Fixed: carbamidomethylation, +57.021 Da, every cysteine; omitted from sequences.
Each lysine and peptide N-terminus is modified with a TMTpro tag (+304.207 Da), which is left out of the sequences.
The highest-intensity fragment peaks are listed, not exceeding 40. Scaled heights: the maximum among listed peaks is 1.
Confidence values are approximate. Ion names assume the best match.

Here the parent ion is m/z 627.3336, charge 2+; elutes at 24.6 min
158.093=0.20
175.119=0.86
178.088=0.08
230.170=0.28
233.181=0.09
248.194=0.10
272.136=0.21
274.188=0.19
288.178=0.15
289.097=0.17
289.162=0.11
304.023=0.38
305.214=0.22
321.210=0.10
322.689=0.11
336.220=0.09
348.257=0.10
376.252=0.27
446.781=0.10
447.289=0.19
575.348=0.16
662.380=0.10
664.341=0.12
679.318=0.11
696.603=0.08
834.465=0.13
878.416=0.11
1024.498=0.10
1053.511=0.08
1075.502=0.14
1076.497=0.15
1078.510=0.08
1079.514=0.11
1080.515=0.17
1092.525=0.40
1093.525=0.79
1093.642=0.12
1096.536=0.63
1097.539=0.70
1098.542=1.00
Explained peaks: 158.093 is y1-NH3 | 175.119 is y1 | 272.136 is y2-NH3 | 289.162 is y2 | 305.214 is cleaved tag | 348.257 is a1 | 376.252 is b1 | 447.289 is b2 | 575.348 is b3 | 662.380 is b4 | 679.318 is y6 | 834.465 is b6 | 878.416 is y8
Candidate: AAQSTAMNR
Confidence in the match: very strong, 99%
Other possibilities: -
Chemical formula: C44[13C]7H89N15[15N]2O17S
Calculated monoisotopic mass: 1252.6519 Da
Mass error: +0.6 ppm
Matched intensity: 30%
Backbone bonds with an ion: 7 of 8

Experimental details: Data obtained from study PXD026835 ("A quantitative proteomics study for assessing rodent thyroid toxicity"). Sample organism: Rattus norvegicus. Recorded for this sample: strain: Wistar (RjHan:WI), male; material: liver; fraction: 1. Proteolysis: trypsin. Acquired on Q Exactive HF with HCD.